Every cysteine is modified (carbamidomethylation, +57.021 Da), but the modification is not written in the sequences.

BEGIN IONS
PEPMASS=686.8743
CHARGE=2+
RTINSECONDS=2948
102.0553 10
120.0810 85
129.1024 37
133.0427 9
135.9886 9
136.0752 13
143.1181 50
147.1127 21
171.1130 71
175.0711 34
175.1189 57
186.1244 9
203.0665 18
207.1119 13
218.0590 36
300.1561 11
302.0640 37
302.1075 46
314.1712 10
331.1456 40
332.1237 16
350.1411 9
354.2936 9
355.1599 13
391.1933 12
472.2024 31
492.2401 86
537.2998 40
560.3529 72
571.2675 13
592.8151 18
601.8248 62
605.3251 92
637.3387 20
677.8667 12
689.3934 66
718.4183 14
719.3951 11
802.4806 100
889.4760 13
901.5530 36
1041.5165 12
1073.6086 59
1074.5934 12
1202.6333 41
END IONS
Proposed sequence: VAEGDVLEGTVKR (65%); or VAEGDVIEGTVKR (35%)
Measured neutral mass: 1371.734 Da
Peak labels, taking the likeliest candidate: 102.0553 -> imm E, 143.1181 -> a2, 171.1130 -> b2, 175.1189 -> y1, 300.1561 -> b3, 472.2024 -> b5, 537.2998 -> y10++, 560.3529 -> y5, 571.2675 -> b6, 592.8151 -> y11-H2O++, 601.8248 -> y11++, 637.3387 -> y12++, 677.8667 -> precursor-H2O++, 689.3934 -> y6, 802.4806 -> y7, 901.5530 -> y8, 1073.6086 -> y10, 1202.6333 -> y11
Another precursor seems to contribute: DSFEDKSDKDGNIITSER [z=3] - 203.0665 -> b2, 391.1933 -> y3, 492.2401 -> y4, 605.3251 -> y5, 889.4760 -> y8

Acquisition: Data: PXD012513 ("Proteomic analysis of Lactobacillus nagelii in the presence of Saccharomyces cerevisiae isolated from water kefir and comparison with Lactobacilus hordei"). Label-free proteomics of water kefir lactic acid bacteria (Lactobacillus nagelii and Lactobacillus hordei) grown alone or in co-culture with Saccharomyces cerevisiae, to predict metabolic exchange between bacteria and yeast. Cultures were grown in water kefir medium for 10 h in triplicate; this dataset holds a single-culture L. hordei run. Cultures TCA-precipitated, acetone washed, urea lysis with glass-bead disruption, DTT reduction, chloroacetamide alkylation, trypsin digestion, C18 desalting; nanoLC C18 120 min gradient on Q Exactive HF, data-dependent HCD, label-free. Recorded for this sample: organism: Liquorilactobacillus hordei; strain: TMW 1.1822; material: whole culture cells; treatment: none (single culture); time: 10 hour; medium: water kefir medium. The peptides result from digestion with trypsin. Instrument = Q Exactive HF; fragmentation = HCD.